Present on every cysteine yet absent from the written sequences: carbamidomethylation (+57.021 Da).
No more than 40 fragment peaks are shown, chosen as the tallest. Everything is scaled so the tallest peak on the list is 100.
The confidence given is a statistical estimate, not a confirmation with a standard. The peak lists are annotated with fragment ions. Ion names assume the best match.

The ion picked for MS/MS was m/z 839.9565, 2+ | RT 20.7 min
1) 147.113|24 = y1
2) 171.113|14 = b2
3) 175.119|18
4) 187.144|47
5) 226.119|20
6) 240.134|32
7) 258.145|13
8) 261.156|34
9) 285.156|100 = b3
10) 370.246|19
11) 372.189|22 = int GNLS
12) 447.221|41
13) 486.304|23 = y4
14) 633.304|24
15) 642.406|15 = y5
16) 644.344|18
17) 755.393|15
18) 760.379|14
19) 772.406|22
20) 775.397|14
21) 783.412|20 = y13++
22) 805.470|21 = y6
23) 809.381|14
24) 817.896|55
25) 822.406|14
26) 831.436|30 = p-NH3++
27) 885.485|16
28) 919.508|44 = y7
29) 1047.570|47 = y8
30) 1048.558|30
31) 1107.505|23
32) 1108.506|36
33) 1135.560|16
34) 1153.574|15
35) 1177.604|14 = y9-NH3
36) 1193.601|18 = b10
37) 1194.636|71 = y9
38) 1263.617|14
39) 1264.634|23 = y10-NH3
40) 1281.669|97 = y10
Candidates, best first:
  IGNLSFQNYRPNKK: 98%
Modifications: none; Elemental formula: C75H119N23O21; Bonds covered: 11 of 13; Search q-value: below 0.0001

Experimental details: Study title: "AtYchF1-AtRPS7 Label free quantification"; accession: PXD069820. Species: Arabidopsis thaliana. Total protein from 11-day-old whole seedlings, chloroform-methanol precipitation, urea lysis, DTT/iodoacetamide, overnight tryptic digestion, C18 desalting; label-free LC-MS/MS on an Orbitrap Fusion Lumos. Conditions of this sample: material: whole seedlings; time: 11 days old. The proteins underwent trypsin digestion. Instrument: Orbitrap Fusion Lumos (fragmentation by HCD).